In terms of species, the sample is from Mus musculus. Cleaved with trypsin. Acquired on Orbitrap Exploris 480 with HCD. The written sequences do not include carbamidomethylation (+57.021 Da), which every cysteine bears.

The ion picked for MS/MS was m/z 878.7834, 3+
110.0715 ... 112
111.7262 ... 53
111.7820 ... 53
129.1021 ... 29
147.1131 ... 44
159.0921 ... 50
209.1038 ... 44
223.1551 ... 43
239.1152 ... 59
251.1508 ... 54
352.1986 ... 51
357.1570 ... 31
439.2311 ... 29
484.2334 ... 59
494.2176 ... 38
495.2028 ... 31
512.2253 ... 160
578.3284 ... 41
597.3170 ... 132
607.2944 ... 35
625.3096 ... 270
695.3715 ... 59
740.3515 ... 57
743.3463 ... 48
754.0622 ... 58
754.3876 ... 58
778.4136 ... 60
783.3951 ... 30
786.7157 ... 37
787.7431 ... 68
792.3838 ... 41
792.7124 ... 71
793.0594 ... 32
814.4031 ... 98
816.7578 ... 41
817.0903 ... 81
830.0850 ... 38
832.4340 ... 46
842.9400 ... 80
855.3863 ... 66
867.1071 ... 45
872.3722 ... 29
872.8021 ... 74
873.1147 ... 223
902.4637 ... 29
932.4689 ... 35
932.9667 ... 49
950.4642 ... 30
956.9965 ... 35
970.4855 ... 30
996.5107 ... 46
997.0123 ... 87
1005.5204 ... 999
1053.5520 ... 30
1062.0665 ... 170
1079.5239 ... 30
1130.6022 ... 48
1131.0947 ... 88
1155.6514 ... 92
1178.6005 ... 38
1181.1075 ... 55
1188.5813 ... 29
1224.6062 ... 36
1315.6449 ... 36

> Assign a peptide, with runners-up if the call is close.
WSTHIPLDEERDPLLHSFSNLK
Chance of being right: 0.99

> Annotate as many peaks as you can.
147.1131 [y1], 695.3715 [y6], 832.4340 [y7], 1155.6514 [y10], 578.3284 [y10++], 778.4136 [y13++], 842.9400 [y14++], 956.9965 [y16++], 1005.5204 [y17++], 1062.0665 [y18++], 1130.6022 [y19++], 754.0622 [y19+++], 1181.1075 [y20++], 787.7431 [y20+++], 816.7578 [y21+++], 512.2253 [b4], 625.3096 [b5], 950.4642 [b8], 1079.5239 [b9], 740.3515 [b12++], 970.4855 [b16++], 129.1021 [y1-H2O], 996.5107 [y17-H2O++], 997.0123 [y17-NH3++], 1053.5520 [y18-NH3++], 357.1570 [b3-H2O], 494.2176 [b4-H2O], 607.2944 [b5-H2O], 932.4689 [b8-H2O], 484.2334 [a4], 597.3170 [a5], 873.1147 [precursor-NH3+++], 223.1551 [internal-HI-CO], 239.1152 [internal-TH], 251.1508 [internal-HI], 352.1986 [internal-THI], 439.2311 [internal-STHI], 110.0715 [imm H], 159.0921 [imm W], 817.0903 [y21+++ isotope], 1131.0947 [y19++ isotope]